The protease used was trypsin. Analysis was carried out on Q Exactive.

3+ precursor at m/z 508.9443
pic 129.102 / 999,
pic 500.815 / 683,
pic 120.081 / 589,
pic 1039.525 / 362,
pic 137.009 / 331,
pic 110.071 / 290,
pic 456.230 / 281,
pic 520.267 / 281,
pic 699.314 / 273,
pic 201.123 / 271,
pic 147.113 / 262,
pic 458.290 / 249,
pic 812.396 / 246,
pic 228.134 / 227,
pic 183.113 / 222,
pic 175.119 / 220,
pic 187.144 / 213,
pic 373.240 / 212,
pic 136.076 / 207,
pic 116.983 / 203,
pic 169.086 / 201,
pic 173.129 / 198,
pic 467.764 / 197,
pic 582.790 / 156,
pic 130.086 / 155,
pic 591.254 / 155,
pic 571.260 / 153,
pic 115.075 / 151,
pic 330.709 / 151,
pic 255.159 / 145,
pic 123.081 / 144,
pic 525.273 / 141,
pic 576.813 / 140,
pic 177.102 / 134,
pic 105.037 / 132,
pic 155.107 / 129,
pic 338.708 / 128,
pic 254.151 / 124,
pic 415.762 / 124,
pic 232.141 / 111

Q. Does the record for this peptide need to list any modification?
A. No.

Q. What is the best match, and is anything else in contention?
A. LSATLGGLLQDHGSR [firm, 98%]

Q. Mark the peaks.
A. 175.119: y1+, 456.230: y4+, 571.260: y5+, 699.314: y6+, 812.396: y7+, 1039.525: y10+, 520.267: y10++, 576.813: y11++, 201.123: b2+, 183.113: b2-H2O+, 254.151: b3-H2O+, 173.129: a2+, 228.134: int. LGG, 110.071: H immonium

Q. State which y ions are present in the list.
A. y1, y4, y5, y6, y7, y10 and y11.

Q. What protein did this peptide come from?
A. Protein tyrosine phosphatase receptor type N2 (PTPRN2, F6UWH5, Macaca mulatta), residues 395 to 409.

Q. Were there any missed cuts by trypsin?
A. None.

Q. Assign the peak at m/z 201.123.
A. For m/z 201.123, the assignment is b2+: the first 2 residues (LS), charge 1+.